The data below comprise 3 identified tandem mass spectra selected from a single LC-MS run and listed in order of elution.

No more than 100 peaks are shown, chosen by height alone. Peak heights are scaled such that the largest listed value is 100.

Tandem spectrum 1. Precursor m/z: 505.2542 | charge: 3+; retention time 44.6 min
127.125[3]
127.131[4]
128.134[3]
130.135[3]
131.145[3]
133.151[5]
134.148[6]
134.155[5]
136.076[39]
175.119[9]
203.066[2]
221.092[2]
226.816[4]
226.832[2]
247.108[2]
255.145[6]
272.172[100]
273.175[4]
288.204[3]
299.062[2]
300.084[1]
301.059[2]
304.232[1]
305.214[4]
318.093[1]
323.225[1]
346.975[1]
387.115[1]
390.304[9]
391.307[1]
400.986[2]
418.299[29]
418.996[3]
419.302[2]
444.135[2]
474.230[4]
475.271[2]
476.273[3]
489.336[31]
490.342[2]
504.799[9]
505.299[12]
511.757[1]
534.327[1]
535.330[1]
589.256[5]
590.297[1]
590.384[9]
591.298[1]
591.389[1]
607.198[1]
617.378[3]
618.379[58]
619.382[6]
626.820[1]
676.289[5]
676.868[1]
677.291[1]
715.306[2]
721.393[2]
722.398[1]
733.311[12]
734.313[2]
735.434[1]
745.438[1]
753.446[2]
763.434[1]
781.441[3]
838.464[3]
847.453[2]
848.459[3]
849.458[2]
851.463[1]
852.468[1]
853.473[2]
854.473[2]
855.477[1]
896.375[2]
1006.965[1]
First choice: (+304.21)-IAEYGSDSDPR, probability 99%
Peaks accounted for: reporter ion = 127.125, reporter ion = 127.131, reporter ion = 128.134, reporter ion = 130.135, reporter ion = 131.145, reporter ion = 133.151, reporter ion = 134.148, reporter ion = 134.155, Imm-Y = 136.076, y1 = 175.119, int SD = 203.066, int YG = 221.092, y2-NH3 = 255.145, y2 = 272.172, y2 isotope = 273.175, int DSD-H2O = 300.084, intact tag = 305.214, int DSD = 318.093, a1 = 390.304, a1 isotope = 391.307, b1 = 418.299, b1 isotope = 419.302, y4 = 474.230, b2 = 489.336, b2 isotope = 490.342, y5 = 589.256, a3 = 590.384, a3 isotope = 591.389, b3 = 618.379, b3 isotope = 619.382, y6 = 676.289, y6 isotope = 677.291, y7-H2O = 715.306, y7 = 733.311, y7 isotope = 734.313, a4 = 753.446, b4-H2O = 763.434, b4 = 781.441, b5 = 838.464, y8 = 896.375

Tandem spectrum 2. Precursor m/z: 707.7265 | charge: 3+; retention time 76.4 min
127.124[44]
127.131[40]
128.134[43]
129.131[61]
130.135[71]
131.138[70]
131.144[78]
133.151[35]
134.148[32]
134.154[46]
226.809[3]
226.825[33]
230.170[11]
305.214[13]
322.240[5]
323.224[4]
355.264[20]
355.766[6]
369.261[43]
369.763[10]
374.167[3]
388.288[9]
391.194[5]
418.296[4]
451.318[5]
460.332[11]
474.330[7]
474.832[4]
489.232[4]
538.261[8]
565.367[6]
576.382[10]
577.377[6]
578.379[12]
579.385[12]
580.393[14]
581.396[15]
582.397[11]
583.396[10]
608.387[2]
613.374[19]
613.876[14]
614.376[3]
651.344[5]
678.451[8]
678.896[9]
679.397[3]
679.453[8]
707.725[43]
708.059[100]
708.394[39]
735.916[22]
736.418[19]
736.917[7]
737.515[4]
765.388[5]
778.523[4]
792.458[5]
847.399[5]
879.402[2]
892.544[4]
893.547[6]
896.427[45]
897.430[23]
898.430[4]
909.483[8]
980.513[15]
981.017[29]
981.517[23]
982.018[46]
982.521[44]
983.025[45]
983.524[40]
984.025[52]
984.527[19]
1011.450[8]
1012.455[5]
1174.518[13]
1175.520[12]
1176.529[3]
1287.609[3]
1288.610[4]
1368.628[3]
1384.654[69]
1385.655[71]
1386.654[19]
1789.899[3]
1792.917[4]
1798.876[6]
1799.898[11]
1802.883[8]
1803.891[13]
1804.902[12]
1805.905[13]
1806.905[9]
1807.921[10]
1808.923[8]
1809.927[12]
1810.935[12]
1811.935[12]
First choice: (+304.21)-K(+304.21)PIYDMNIFSER, probability 99%
Peaks accounted for: reporter ion = 127.124, reporter ion = 127.131, reporter ion = 128.134, reporter ion = 129.131, reporter ion = 130.135, reporter ion = 131.138, reporter ion = 131.144, reporter ion = 133.151, reporter ion = 134.148, reporter ion = 134.154, intact tag = 305.214, b1²⁺ = 369.261, b1²⁺ isotope = 369.763, y3-NH3 = 374.167, y3 = 391.194, b3²⁺ = 474.330, b3²⁺ isotope = 474.832, int PIYD = 489.232, y4 = 538.261, b5²⁺ = 613.374, b5²⁺ isotope = 613.876, b5²⁺ 2nd isotope = 614.376, y5 = 651.344, b6²⁺ = 678.896, b6²⁺ isotope = 679.397, precursor³⁺ = 707.725, precursor³⁺ isotope = 708.059, precursor³⁺ 2nd isotope = 708.394, b7²⁺ = 735.916, b7²⁺ isotope = 736.418, b7²⁺ 2nd isotope = 736.917, b1 = 737.515, y6 = 765.388, b8²⁺ = 792.458, y7-NH3 = 879.402, y7 = 896.427, y7 isotope = 897.430, y7 2nd isotope = 898.430, y8 = 1011.450, y8 isotope = 1012.455, y9 = 1174.518, y9 isotope = 1175.520, y9 2nd isotope = 1176.529, y10 = 1287.609, y10 isotope = 1288.610, y11 = 1384.654, y11 isotope = 1385.655, y11 2nd isotope = 1386.654

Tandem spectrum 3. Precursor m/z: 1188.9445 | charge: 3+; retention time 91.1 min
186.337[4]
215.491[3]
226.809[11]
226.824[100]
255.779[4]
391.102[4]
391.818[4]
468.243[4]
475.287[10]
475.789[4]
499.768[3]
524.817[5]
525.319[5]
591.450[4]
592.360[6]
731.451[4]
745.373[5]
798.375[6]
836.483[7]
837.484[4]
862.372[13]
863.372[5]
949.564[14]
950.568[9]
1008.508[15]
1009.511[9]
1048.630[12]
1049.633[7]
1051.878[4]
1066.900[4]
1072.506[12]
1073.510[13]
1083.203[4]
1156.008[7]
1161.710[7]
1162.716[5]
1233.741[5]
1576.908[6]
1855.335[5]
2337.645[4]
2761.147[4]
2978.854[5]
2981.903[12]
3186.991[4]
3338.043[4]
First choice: (+304.21)-LSSPFLVLATQNPLEQEGTYPLPEAQM(+15.99)DR, probability 90%
Peaks accounted for: int PLEQ = 468.243, b3 = 592.360, y7-CH4SO = 798.375, b5 = 836.483, b5 isotope = 837.484, y7 = 862.372, y7 isotope = 863.372, b6 = 949.564, b6 isotope = 950.568, y9-CH4SO = 1008.508, y9-CH4SO isotope = 1009.511, b7 = 1048.630, b7 isotope = 1049.633, y9 = 1072.506, y9 isotope = 1073.510, b8 = 1161.710, b8 isotope = 1162.716

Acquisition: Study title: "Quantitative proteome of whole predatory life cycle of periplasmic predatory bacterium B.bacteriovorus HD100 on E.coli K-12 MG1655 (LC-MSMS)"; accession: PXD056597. The sample material stems from Bdellovibrio bacteriovorus HD100. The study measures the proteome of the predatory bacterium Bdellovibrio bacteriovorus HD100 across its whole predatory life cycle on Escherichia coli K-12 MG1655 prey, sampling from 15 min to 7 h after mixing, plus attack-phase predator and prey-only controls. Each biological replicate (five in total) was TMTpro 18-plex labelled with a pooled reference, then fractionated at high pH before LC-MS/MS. Sample details: strain: HD100 and K-12 MG1655; material: cell pellet; genotype: wild type; medium: Ca/HEPES buffer. The peptides come from proteins digested with trypsin. The peptides were measured on Orbitrap Fusion Lumos.